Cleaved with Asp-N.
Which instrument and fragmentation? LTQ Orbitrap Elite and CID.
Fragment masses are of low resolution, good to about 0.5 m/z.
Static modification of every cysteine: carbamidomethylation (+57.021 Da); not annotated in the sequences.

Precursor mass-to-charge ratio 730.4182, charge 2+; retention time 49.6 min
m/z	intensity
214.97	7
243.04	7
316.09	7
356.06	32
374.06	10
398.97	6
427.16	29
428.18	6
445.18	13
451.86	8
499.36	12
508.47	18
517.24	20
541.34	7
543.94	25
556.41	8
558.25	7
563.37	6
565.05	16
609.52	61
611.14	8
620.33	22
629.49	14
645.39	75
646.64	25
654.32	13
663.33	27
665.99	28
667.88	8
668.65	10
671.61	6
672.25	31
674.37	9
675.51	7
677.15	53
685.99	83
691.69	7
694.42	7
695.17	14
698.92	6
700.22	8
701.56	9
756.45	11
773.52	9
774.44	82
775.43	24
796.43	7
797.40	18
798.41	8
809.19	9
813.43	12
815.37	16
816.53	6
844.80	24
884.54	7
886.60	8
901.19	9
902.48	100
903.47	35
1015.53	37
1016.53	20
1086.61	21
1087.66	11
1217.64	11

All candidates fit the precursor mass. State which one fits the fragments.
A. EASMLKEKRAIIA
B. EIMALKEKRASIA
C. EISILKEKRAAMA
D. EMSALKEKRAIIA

Candidate B. In terms of matched b and y ions, the counts are 5 for A, 19 for B, 8 for C and 6 for D.

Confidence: secure, 99%
Peak labels: 517.24 is y5+, 645.39 is y6+, 774.44 is y7+, 902.48 is y8+, 451.86 is y8++, 1015.53 is y9+, 508.47 is y9++, 1086.61 is y10+, 543.94 is y10++, 1217.64 is y11+, 609.52 is y11++, 665.99 is y12++, 243.04 is b2+, 374.06 is b3+, 445.18 is b4+, 558.25 is b5+, 815.37 is b7+, 629.49 is b11++, 685.99 is b12++, 756.45 is y7-H2O+, 884.54 is y8-H2O+, 356.06 is b3-H2O+, 427.16 is b4-H2O+, 797.40 is b7-H2O+, 214.97 is a2+, 499.36 is y9-H2O++ or y5-H2O+, 775.43 is y7+ M+1, 816.53 is b7+ M+1, 903.47 is y8+ M+1, 1016.53 is y9+ M+1, 1087.66 is y10+ M+1